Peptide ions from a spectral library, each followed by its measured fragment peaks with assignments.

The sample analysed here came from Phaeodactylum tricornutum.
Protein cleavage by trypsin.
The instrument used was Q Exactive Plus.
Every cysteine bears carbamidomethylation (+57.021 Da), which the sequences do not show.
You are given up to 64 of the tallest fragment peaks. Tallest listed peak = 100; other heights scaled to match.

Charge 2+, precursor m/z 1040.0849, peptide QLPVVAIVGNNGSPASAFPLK
143.12 ... 4 [int(VA-CO)];
147.11 ... 8 [y1];
157.13 ... 2 [int(AI-CO)];
169.10 ... 2 [int(PA)];
169.13 ... 18 [int(PV-CO)];
171.11 ... 2 [int(VA)];
175.12 ... 6;
183.15 ... 10 [int(LP-CO)];
185.13 ... 2 [int(AI)];
185.16 ... 2;
197.13 ... 9 [int(PV)];
211.14 ... 7 [int(LP)];
226.12 ... 2;
229.12 ... 2;
260.20 ... 4 [y2];
268.17 ... 2;
268.20 ... 7;
272.17 ... 2;
284.20 ... 6 [int(VAI)];
294.18 ... 3;
296.20 ... 10 [int(PVV)];
322.18 ... 18 [b3-NH3];
339.24 ... 4 [y3-H2O];
357.25 ... 47 [y3];
358.21 ... 2 [int(FPL)];
365.22 ... 10;
367.23 ... 14 [int(PVVA)];
393.25 ... 28;
421.24 ... 58 [b4-NH3];
421.30 ... 2;
452.32 ... 2;
474.23 ... 2 [int(PASAF)];
478.30 ... 3;
480.32 ... 4 [int(PVVAI)];
492.32 ... 18;
504.32 ... 18 [y4];
520.31 ... 100 [b5-NH3];
575.35 ... 6 [y5];
591.35 ... 96 [b6-NH3];
662.39 ... 10 [y6];
696.33 ... 2;
704.43 ... 23 [b7-NH3];
803.50 ... 5 [b8-NH3];
830.47 ... 32 [y8];
886.37 ... 3;
917.50 ... 3 [y9];
974.53 ... 15 [y10];
1071.56 ... 2 [y11-NH3];
1078.56 ... 2;
1079.55 ... 4;
1088.57 ... 9 [y11];
1089.59 ... 2;
1185.60 ... 2 [y12-NH3];
1202.61 ... 11 [y12];
1242.61 ... 10 [y13-NH3];
1259.64 ... 57 [y13];
1341.68 ... 6 [y14-NH3];
1358.71 ... 40 [y14];
1433.75 ... 2;
1454.77 ... 2 [y15-NH3];
1455.70 ... 2;
1471.79 ... 20 [y15];
1525.80 ... 2 [y16-NH3];
1542.81 ... 16 [y16]
Confidence: confident